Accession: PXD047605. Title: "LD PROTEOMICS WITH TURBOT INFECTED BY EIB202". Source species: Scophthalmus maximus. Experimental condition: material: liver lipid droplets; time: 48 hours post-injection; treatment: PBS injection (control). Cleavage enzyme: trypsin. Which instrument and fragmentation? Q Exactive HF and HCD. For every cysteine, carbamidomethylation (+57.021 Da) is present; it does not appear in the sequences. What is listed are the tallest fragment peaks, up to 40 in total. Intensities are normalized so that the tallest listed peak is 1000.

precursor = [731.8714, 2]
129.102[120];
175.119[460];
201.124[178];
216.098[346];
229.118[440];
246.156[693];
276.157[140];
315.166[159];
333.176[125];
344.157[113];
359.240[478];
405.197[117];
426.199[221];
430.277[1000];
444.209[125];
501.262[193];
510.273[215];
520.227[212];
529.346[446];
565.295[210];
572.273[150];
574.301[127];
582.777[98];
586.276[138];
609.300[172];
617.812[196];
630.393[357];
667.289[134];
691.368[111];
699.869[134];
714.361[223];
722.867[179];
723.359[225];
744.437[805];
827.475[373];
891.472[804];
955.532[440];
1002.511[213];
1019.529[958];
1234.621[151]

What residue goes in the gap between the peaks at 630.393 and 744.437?
A gap of 114.044 fits asparagine (N), residue mass 114.043.

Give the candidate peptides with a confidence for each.
1. LDSQQM(ox)NTVALAR (prob. 99%)

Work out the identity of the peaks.
175.119 y1+, 246.156 y2+, 359.240 y3+, 430.277 y4+, 529.346 y5+, 630.393 y6+, 744.437 y7+, 891.472 y8+, 1019.529 y9+, 510.273 y9++, 574.301 y10++, 1234.621 y11+, 617.812 y11++, 229.118 b2+, 444.209 b4+, 572.273 b5+, 827.475 y8-CH4SO+, 955.532 y9-CH4SO+, 1002.511 y9-NH3+, 501.262 y9-H2O++, 565.295 y10-H2O++, 609.300 y11-NH3++, 426.199 b4-H2O+, 201.124 a2+, 699.869 p-CH4SO++, 722.867 p-H2O++, 723.359 p-NH3++, 216.098 SQ internal, 315.166 NTV internal, 344.157 SQQ internal

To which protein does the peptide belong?
Apolipoprotein Bb, tandem duplicate 1 (apobb.1, A0A8D3B725), residues 2901 to 2913; number of other genes with the same peptide: 1.